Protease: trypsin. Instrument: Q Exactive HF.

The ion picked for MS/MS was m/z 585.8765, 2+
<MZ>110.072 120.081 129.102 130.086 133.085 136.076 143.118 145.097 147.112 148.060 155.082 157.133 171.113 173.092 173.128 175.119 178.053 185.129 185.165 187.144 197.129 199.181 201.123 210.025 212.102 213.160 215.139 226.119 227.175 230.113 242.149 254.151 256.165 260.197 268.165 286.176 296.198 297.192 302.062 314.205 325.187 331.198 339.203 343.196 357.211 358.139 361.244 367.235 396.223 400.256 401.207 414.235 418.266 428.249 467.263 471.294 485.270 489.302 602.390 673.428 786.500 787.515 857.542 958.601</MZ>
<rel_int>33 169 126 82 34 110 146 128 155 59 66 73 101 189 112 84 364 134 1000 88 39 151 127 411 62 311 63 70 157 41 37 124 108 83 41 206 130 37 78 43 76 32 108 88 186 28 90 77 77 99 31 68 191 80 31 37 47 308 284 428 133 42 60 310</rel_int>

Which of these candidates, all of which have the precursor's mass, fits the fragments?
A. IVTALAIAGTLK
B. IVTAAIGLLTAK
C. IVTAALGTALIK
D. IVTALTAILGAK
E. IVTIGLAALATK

A = IVTALAIAGTLK.

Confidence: confident, 99%
Annotation: [(129.10, "y1-H2O"), (130.09, "y1-NH3"), (145.10, "internal-TA-CO"), (147.11, "y1"), (155.08, "internal-TA-H2O"), (157.13, "internal-AL-CO"), (173.09, "internal-TA"), (173.13, "internal-VT-CO"), (185.13, "internal-AL"), (185.17, "a2"), (187.14, "internal-TL-CO"), (197.13, "internal-TL-H2O"), (201.12, "internal-VT"), (212.10, "internal-AGT-H2O"), (213.16, "b2"), (215.14, "internal-TL"), (230.11, "internal-AGT"), (242.15, "internal-IAG"), (256.17, "internal-ALA"), (260.20, "y2"), (268.17, "internal-TAL-H2O"), (286.18, "internal-TAL"), (296.20, "b3-H2O"), (314.21, "b3"), (343.20, "internal-IAGT"), (357.21, "internal-TALA"), (361.24, "y3"), (367.24, "b4-H2O"), (400.26, "y4-H2O"), (418.27, "y4"), (471.29, "y5-H2O"), (489.30, "y5"), (602.39, "y6"), (673.43, "y7"), (786.50, "y8"), (857.54, "y9"), (958.60, "y10")]